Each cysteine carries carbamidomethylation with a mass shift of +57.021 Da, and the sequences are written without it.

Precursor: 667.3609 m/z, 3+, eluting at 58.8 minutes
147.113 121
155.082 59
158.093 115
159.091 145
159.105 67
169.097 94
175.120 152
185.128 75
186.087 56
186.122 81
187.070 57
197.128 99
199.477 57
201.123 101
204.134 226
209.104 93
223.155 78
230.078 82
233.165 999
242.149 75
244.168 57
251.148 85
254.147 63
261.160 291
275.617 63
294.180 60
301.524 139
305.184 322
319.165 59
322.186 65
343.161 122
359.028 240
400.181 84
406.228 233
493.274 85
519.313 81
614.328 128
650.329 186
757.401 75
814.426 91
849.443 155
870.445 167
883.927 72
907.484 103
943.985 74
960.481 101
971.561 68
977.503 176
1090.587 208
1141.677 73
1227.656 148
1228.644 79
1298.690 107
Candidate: LFLDNVAHIQGSWLTTGK - uncertain, 50%; IFLDNVAHIQGSWLTTGK - uncertain, 50%
The I/L forms fit the peaks equally well.
Observed mass: 1999.061 Da
Assignments for the leading candidate:
y(1)	147.11
internal QG-CO	158.09
imm W	159.09
internal QG	186.09
y(2)-H2O	186.12
y(2)	204.13
internal AH	209.10
internal HI-CO	223.16
internal DN	230.08
a(2)	233.17
internal IQ	242.15
internal HI	251.15
b(2)	261.16
y(3)	305.18
internal AHI	322.19
internal LDN	343.16
internal DNVA	400.18
y(4)	406.23
y(5)	519.31
y(11)++	614.33
y(8)	849.44
y(16)++	870.45
y(17)++	943.99
y(9)-NH3	960.48
y(9)	977.50
y(10)	1090.59
y(11)	1227.66
y(12)	1298.69

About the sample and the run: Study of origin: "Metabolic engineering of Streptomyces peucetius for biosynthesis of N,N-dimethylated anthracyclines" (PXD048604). Sample: Streptomyces peucetius subsp. caesius. Proteolytic enzyme: trypsin. Instrument and fragmentation method: Q Exactive HF, HCD.